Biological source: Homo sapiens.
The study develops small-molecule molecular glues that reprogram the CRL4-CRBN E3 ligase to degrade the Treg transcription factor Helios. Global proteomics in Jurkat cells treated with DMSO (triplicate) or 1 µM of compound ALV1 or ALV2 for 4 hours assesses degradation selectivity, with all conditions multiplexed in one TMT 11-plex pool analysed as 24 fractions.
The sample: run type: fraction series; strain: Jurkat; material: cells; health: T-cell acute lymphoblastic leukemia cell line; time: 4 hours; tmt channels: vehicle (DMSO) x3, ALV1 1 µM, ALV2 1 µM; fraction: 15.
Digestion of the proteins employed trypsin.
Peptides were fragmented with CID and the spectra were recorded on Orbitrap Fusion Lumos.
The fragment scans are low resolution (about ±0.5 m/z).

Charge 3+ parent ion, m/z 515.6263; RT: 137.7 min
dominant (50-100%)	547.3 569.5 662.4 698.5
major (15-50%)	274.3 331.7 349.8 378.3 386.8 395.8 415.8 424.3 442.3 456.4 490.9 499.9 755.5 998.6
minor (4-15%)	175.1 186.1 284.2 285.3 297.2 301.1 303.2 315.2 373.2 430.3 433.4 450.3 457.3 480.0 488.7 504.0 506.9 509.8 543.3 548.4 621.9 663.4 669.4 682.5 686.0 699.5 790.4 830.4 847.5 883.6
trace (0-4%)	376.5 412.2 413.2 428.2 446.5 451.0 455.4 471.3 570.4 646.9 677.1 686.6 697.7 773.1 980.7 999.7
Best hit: (+229.16)-LILEGQDPFQR (99%)
Molecular formula: C67[13C]4H114N17[15N]O20
Theoretical neutral mass: 1543.8561 Da
Explained intensity: 82%
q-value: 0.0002
Protein: Ubiquitin carboxyl-terminal hydrolase 38 (USP38, Q8NB14)
Location: 48-58
Protein's organism: Homo sapiens
Measured neutral mass: 1543.857 Da
Fragment annotation:
* 175.1 = y(1)
* 274.3 = y(4)^2+
* 303.2 = y(2)
* 331.7 = y(5)^2+
* 349.8 = b(4)^2+
* 378.3 = b(5)^2+
* 386.8 = y(6)-18^2+
* 395.8 = y(6)^2+
* 424.3 = y(7)^2+
* 442.3 = b(6)^2+
* 450.3 = y(3)
* 456.4 = b(2)
* 457.3 = b(2) isotope
* 488.7 = y(8)^2+
* 490.9 = b(7)-18^2+
* 499.9 = b(7)^2+
* 509.8 = parent-18^3+
* 547.3 = y(4)
* 569.5 = b(3)
* 570.4 = b(3) isotope
* 621.9 = b(9)^2+
* 662.4 = y(5)
* 663.4 = y(5) isotope
* 686.0 = b(10)^2+
* 698.5 = b(4)
* 699.5 = b(4) isotope
* 755.5 = b(5)
* 790.4 = y(6)
* 830.4 = y(7)-17
* 847.5 = y(7)
* 883.6 = b(6)
* 980.7 = b(7)-18
* 998.6 = b(7)
* 999.7 = b(7) isotope